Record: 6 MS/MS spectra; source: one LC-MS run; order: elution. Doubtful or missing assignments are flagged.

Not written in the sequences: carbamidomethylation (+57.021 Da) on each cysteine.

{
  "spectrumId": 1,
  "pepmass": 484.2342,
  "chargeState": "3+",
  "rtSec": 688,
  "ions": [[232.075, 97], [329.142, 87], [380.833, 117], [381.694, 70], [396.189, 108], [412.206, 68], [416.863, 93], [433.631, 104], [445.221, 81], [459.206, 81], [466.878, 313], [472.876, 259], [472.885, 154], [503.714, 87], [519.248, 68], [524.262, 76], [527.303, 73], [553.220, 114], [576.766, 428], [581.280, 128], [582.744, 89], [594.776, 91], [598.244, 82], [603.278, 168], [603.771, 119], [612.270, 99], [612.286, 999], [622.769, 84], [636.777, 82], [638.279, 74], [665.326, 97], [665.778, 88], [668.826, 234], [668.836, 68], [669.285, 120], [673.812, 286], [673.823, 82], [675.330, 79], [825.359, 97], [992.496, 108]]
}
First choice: NLACNVDHKHDK [0.90]
Precursor error: +1.7 ppm; Matched intensity: 38%; Backbone bonds with an ion: 5 of 11; Protein: Chromosome partition protein Smc (NEF87_002810, A0ABY6HSP0); Species: Candidatus Lokiarchaeum; Stretches of unproven order: N5-H8, K9-K12
Identified fragments:
m/z 612.286: y10++
m/z 576.766: y9++
m/z 668.826: y11++
m/z 603.278: y10-H2O++
m/z 603.771: y10-NH3++
m/z 992.496: y8
m/z 459.206: b4
m/z 527.303: y4

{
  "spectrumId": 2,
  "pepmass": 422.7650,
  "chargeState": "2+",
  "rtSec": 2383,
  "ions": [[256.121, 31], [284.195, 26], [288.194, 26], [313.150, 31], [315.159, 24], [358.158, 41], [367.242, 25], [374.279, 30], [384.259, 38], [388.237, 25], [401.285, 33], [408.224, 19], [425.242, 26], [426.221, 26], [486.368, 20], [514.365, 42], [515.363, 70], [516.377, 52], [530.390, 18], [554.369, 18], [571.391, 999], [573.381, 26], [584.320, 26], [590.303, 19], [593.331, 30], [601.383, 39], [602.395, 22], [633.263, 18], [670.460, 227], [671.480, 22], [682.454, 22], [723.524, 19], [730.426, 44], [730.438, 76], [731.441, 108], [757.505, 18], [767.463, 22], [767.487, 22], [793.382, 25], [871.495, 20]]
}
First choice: SSVGLLLR [0.99]
Precursor error: -2.8 ppm; Matched intensity: 58%; Backbone bonds with an ion: 4 of 7; Protein: Roadblock/LAMTOR2 domain-containing protein (NEF87_005052, A0ABY6HZ22); Species: Candidatus Lokiarchaeum; Stretches of unproven order: L6-R8
Identified fragments:
m/z 571.391: y5
m/z 670.460: y6
m/z 514.365: y4
m/z 384.259: y3-NH3
m/z 401.285: y3
m/z 313.150: b4-H2O
m/z 284.195: GLL internal
m/z 554.369: y5-NH3

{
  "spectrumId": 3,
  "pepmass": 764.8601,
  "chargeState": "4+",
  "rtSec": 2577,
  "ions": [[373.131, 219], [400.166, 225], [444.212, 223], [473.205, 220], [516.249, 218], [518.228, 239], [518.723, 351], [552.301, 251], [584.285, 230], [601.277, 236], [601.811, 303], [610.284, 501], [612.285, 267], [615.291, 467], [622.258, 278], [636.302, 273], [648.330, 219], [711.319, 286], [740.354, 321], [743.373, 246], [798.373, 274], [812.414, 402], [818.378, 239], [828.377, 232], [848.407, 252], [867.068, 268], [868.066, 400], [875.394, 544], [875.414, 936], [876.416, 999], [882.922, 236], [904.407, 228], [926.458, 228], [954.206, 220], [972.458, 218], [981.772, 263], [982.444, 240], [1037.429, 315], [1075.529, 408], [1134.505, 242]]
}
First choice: LGSAEVEAAINSHDAVAESAVCPYPHSM[Oxidation]K [0.90]
Precursor error: +3.2 ppm; Matched intensity: 33%; Backbone bonds with an ion: 9 of 28; Protein: Acetate--CoA ligase (NEF87_005086, A0ABY6HZQ2); Species: Candidatus Lokiarchaeum; Stretches of unproven order: G2-E5, V6-A17, P23-Y24, P25-K29
Identified fragments:
m/z 876.416: y7 13C
m/z 875.414: y7
m/z 615.291: y5
m/z 711.319: y12++
m/z 867.068: y24+++
m/z 981.772: y28+++
m/z 1134.505: y9
m/z 518.228: y8++
m/z 882.922: b18++
m/z 926.458: b19++

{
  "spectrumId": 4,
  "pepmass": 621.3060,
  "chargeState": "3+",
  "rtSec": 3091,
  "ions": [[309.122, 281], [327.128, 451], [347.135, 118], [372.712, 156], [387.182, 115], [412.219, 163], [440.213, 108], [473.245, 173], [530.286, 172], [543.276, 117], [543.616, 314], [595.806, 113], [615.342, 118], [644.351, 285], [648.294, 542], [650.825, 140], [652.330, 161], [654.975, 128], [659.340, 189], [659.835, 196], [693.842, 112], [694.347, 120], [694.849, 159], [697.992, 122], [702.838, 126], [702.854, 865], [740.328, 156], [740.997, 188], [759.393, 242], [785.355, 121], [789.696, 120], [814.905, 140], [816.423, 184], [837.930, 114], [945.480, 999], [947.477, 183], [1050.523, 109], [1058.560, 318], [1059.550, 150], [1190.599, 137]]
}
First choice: ESQISQMISDVHFNVK [0.90]
Precursor error: -4.2 ppm; Matched intensity: 49%; Backbone bonds with an ion: 6 of 15; Protein: Tetratricopeptide repeat protein (NEF87_004034, A0ABY6HYW2); Species: Candidatus Lokiarchaeum; Stretches of unproven order: E1-Q3, Q6-M7, S9-V11, H12-K16
Identified fragments:
m/z 945.480: y8
m/z 702.854: y12++
m/z 327.128: b3-H2O
m/z 1058.560: y9
m/z 644.351: y5
m/z 759.393: y13++
m/z 659.340: y11++
m/z 473.245: y8++
m/z 694.849: y12-NH3++ 13C
m/z 650.825: y11-NH3++
m/z 814.905: y14-NH3++
m/z 694.347: y12-NH3++
m/z 693.842: y12-H2O++
m/z 440.213: b4-H2O

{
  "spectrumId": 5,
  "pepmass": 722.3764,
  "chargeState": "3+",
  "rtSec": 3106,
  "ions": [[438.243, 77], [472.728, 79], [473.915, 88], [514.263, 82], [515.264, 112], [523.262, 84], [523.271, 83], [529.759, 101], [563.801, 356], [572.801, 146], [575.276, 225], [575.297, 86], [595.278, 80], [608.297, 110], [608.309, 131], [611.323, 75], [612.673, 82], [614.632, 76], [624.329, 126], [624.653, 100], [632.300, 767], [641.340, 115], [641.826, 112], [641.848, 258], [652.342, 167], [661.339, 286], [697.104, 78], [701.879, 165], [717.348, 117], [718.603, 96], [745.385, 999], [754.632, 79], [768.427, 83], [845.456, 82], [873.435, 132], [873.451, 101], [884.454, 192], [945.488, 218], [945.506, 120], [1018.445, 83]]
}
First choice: YIPPVADGAPPAATVLGDGIDR [0.60]
Identified fragments:
m/z 745.385: y7
m/z 632.300: y6
m/z 575.276: y5
m/z 884.454: b9
m/z 945.506: y9
m/z 641.340: y13++

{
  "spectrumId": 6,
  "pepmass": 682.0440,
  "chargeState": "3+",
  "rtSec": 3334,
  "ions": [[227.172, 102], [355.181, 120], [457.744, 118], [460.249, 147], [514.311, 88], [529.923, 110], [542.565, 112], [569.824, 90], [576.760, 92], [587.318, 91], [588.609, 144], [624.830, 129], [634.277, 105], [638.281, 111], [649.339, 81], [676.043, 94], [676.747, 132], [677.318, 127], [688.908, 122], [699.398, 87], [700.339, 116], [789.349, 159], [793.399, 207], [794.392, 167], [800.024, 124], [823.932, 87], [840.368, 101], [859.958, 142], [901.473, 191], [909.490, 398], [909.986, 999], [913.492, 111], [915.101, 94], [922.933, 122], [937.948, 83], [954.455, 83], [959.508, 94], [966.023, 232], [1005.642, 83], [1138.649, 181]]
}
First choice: IITATRPTAVNLFWAVDR [0.90]
Precursor error: -8.0 ppm; Matched intensity: 24%; Backbone bonds with an ion: 5 of 17; Protein: Putative methylthioribose-1-phosphate isomerase (NEF87_003873, A0ABY6HVN6); Species: Candidatus Lokiarchaeum; Stretches of unproven order: T3-N11, F13-W14, A15-R18
Identified fragments:
m/z 909.490: y16++
m/z 966.023: y17++
m/z 793.399: y6
m/z 1138.649: b11
m/z 460.249: y4
m/z 227.172: b2
m/z 676.043: prec-H2O+++
m/z 569.824: b11++

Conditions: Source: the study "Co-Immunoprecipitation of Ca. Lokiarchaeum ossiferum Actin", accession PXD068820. Source species: Candidatus Lokiarchaeum ossiferum. Recorded for this sample: material: formaldehyde-crosslinked cell lysate; treatment: anti-Lokiactin antibody pull-down; extract: immunoprecipitation, on-bead digest. Digestion enzyme: trypsin. These spectra were measured on timsTOF HT.